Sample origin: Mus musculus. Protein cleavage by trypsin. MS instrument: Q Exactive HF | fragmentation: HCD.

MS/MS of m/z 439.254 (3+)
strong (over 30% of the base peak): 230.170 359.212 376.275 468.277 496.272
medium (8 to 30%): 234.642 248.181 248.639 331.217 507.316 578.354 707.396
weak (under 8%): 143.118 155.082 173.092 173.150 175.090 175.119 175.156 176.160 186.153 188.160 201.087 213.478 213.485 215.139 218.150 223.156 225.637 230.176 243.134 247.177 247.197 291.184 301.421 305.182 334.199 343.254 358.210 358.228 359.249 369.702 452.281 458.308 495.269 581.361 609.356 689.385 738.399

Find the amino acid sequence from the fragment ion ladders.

The neutral mass is 1314.740 Da for the 3+ precursor at m/z 439.254.

y ladder, starting at 19.018 for water plus a proton, read from the C-terminus:
y1 376.275: +357.257 = K(+229.16)
y2 507.316: +131.041 = M
y3 578.354: +71.038 = A
y4 707.396: +129.042 = E
Remainder from the last y ion to MH+: 608.35 = an unassigned stretch

b-ion series, N-terminus onward, starting at 1.007 (a proton):
b1 359.212: +358.205 = E with the terminal +229.16
b2 496.272: +137.060 = H
b3 609.356: +113.084 = L/I
b4 738.399: +129.043 = E
Last b ion to MH+ minus water: 559.34 = an unassigned stretch

Spectrum assigned to (+229.16)-EHIEAMK(+229.16) (calc. 1314.737 Da). The ladders do not distinguish L from I.

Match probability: 99%
Peak identities: 173.092 is int(EA-CO) | 201.087 is int(EA) | 215.139 is int(IE-CO) | 230.170 is intact tag | 243.134 is int(IE) | 248.639 is b2++ | 305.182 is b3++ | 331.217 is a1 | 359.212 is b1 | 359.249 is y1-NH3 | 369.702 is b4++ | 376.275 is y1 | 468.277 is a2 | 496.272 is b2 | 507.316 is y2 | 578.354 is y3 | 581.361 is a3 | 609.356 is b3 | 689.385 is y4-H2O | 707.396 is y4 | 738.399 is b4